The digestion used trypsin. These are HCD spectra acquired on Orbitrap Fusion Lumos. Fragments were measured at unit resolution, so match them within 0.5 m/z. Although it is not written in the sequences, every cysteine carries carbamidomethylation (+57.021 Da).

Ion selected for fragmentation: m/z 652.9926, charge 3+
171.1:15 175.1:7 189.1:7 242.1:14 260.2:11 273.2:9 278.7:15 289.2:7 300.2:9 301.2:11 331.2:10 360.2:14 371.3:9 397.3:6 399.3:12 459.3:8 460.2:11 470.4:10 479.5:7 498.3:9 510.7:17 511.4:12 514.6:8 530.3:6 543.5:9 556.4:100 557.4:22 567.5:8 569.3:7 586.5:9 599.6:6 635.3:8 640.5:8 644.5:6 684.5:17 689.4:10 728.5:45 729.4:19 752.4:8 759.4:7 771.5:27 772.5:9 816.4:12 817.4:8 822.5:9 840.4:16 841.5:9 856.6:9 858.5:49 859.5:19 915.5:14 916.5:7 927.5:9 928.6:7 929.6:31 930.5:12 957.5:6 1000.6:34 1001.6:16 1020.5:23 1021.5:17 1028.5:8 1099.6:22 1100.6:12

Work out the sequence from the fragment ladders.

Precursor neutral mass is 1955.956 Da (m/z 652.9926, charge state 3+).

y-ion series, C-terminus onward, starting at 19.018 (water plus a proton):
y1 175.1: +156.1 = R
y? 289.2: +114.1 = perhaps N, or G + G
y? 360.2: +71.0 = A
y? 459.3: +99.1 = V
y? 556.4: +97.1 = P
y? 684.5: +128.1 = K/Q
y? 771.5: +87.0 = S
y? 858.5: +87.0 = S
y? 929.6: +71.1 = A
y? 1000.6: +71.0 = A
Whole peptide (MH+) minus the last y ion: 956.4 = a gap that this step does not resolve

b ions, from the N-terminus, starting at a proton (1.007):
b2 189.1: +188.1 = a gap, perhaps G + M, or S + T
b3 260.2: +71.1 = A
b4 331.2: +71.0 = A
b5 460.2: +129.0 = E
b? 759.4: +299.2 = a gap, perhaps L/I + W
b? 957.5: +198.1 = a gap, perhaps P + T, or V + V
b? 1028.5: +71.0 = A

Reading, N- to C-terminus: <gap 188.1>AAE<gap 299.2><gap 198.1>AASS(K/Q)PVA<gap 114.1>R (unresolved stretches are given as masses).

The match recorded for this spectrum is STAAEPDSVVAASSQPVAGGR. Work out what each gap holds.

Gap 188.1 -> ST (188.080)
Gap 299.2 -> PDS (299.112)
Gap 198.1 -> VV (198.137)
Gap 114.1 -> GG (114.043)
Peptide mass: 1955.955 Da (calculated).

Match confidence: 0.99
Explained peaks: b2-H2O (171.1), y1 (175.1), b2 (189.1), b3-H2O (242.1), b3 (260.2), y6 2+ (278.7), y3 (289.2), b4 (331.2), y4 (360.2), y5 (459.3), b5 (460.2), b10-H2O 2+ (470.4), b10 2+ (479.5), y6 (556.4), y7 (684.5), b8 (759.4), y8 (771.5), y8 isotope (772.5), b9-H2O or y9-H2O (840.4), y9 (858.5), y9 isotope (859.5), y10 (929.6), y10 isotope (930.5), b10 (957.5), y11 (1000.6), y11 isotope (1001.6), b11 (1028.5), y12 or b12 (1099.6)